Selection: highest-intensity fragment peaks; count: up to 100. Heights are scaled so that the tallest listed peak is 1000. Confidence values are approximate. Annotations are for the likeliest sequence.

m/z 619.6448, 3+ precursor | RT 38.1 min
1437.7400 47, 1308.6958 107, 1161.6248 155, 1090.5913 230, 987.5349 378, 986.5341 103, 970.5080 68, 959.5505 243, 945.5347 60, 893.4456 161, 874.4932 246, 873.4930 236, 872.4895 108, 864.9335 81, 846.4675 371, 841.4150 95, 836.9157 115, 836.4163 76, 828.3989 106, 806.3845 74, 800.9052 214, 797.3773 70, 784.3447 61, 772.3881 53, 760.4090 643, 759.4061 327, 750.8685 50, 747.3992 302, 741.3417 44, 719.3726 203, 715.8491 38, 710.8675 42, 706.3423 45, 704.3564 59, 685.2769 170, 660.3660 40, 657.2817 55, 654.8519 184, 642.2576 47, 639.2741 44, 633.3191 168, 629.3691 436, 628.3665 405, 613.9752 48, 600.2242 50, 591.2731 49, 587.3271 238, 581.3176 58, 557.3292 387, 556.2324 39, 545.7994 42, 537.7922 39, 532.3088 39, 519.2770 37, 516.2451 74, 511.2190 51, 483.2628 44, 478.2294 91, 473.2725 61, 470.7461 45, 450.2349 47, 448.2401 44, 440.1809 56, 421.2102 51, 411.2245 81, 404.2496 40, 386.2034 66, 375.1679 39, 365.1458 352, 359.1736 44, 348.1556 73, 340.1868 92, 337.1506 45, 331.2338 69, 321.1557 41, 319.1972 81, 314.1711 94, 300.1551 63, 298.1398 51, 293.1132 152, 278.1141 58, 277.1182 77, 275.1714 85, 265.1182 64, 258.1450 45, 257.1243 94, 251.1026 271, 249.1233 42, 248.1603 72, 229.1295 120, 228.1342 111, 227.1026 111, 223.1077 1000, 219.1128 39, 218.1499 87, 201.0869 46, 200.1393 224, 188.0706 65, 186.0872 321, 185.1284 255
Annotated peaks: 404.25 -> y3 | 532.31 -> y4 | 660.37 -> y5 | 747.40 -> y6 | 846.47 -> y7 | 959.55 -> y8 | 1090.59 -> y9 | 545.80 -> y9(2+) | 1161.62 -> y10 | 581.32 -> y10(2+) | 1308.70 -> y11 | 654.85 -> y11(2+) | 1437.74 -> y12 | 719.37 -> y12(2+) | 800.91 -> y13(2+) | 836.42 -> y14(2+) | 864.93 -> y15(2+) | 893.45 -> y16(2+) | 186.09 -> b3 | 257.12 -> b4 | 258.15 -> y2-18 | 229.13 -> a4 | 613.98 -> precursor-17(3+) | 348.16 -> internal EFA | 386.20 -> internal QKE | 440.18 -> internal YEF | 511.22 -> internal AYEF | 836.92 -> y14(2+)+i
Best hit: AGGAYEFAMIVSQQKEK
Reliability: firm, 99%
Other possibilities: none
Elemental formula: C82H129N21O26S; Theoretical neutral mass: 1855.9138 Da; Precursor mass error: -0.7 ppm; Intensity explained: 28%; Backbone bonds with an ion: 14 of 16; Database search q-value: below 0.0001; Organism: Chaetomium thermophilum; Neutral mass: 1855.913 Da; Stretches of unproven order: K15-K17
Likely also present: SYNLMAPELAK [z=2] - 218.15 -> y2 | 251.10 -> b2 | 331.23 -> y3 | 365.15 -> b3 | 478.23 -> b4 | 557.33 -> y5 | 628.37 -> y6 | 759.41 -> y7 | 872.49 -> y8 | 986.53 -> y9

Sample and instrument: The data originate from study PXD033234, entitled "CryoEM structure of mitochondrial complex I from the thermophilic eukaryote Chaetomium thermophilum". Sampled organism(s): Thermochaetoides thermophila. Experimental condition: material: purified mitochondrial complex I. Digestion: trypsin. How were the spectra acquired? On Orbitrap Fusion Lumos, using HCD.